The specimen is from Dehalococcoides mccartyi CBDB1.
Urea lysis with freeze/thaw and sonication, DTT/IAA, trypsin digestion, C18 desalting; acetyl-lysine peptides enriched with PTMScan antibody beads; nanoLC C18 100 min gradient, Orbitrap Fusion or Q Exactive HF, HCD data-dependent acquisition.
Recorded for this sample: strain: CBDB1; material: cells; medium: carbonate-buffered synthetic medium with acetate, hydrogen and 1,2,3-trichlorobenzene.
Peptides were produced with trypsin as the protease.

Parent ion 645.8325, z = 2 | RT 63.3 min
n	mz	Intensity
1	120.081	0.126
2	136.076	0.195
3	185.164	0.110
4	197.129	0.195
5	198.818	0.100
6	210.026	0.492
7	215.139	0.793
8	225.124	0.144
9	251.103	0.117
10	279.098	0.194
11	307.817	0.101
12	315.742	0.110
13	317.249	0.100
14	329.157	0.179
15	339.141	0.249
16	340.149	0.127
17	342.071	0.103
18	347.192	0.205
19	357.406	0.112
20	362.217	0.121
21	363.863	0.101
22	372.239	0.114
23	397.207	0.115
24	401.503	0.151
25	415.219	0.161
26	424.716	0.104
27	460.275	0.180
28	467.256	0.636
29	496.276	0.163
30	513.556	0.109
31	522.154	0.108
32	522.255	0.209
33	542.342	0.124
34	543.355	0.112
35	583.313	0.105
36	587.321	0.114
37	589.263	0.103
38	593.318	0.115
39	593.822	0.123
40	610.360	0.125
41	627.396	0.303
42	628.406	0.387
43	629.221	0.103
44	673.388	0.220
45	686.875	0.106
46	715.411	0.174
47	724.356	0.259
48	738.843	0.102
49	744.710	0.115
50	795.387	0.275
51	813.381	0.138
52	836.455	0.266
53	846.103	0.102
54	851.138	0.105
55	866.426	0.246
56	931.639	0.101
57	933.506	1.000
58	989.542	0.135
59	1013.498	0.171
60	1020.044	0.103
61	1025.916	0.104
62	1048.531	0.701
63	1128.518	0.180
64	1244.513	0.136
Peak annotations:
347.19	y3 +AEK
460.28	y4 +I
673.39	y6 +NV
836.46	y7 +Y
933.51	y8 +P
467.26	y8++
1048.53	y9 +D
225.12	b2-H2O
340.15	b3-H2O
813.38	b7-H2O
215.14	a2
587.32	int PYNVI
136.08	Y immonium
Putative peptide: EIDPYNVIAEK
How sure: 99%
Lower-ranked matches: none
Elemental formula: C58H91N13O20
Monoisotopic mass: 1289.6503 Da
Share of listed intensity explained: 38%
Protein: TPR domain protein (cbdbA1729, A0A916NWA1)
Organism: Dehalococcoides mccartyi